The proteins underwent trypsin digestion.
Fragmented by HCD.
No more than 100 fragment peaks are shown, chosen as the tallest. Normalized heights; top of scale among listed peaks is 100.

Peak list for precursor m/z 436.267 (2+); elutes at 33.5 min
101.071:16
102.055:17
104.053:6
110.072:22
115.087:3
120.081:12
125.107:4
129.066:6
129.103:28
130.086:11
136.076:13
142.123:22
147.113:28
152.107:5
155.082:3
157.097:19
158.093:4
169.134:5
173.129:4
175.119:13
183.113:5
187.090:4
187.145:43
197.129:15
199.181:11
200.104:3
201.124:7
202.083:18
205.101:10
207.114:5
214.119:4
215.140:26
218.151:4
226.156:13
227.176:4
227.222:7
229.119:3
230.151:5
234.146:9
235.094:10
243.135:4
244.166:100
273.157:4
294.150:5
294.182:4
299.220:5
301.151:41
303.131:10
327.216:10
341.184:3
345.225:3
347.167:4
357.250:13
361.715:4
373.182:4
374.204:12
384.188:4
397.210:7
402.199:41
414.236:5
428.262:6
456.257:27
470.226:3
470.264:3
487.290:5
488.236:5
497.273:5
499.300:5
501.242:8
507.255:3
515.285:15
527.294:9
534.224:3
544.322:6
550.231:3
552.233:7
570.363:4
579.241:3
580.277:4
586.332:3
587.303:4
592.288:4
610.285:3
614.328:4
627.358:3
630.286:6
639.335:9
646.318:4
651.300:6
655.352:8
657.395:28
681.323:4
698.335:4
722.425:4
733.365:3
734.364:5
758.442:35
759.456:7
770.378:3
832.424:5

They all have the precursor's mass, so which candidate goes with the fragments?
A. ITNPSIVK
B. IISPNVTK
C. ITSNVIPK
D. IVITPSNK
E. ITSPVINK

C; ITSNVIPK. b and y ions matched to peaks: 4 for A, 3 for B, 8 for C, 2 for D and 5 for E.

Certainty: near certain, 99%
Annotated peaks: y2 = 244.166, a2 = 187.145, internal-SNV = 301.151, internal-TSNV = 402.199, y7 = 758.442, y1-H2O = 129.103, y1 = 147.113, y6 = 657.395, b2 = 215.140, b5 = 515.285, b2-H2O = 197.129, y2-H2O = 226.156, y3 = 357.250, y1-NH3 = 130.086, internal-TSN = 303.131, b5-H2O = 497.273, a5 = 487.290, internal-SNVI = 414.236, y5 = 570.363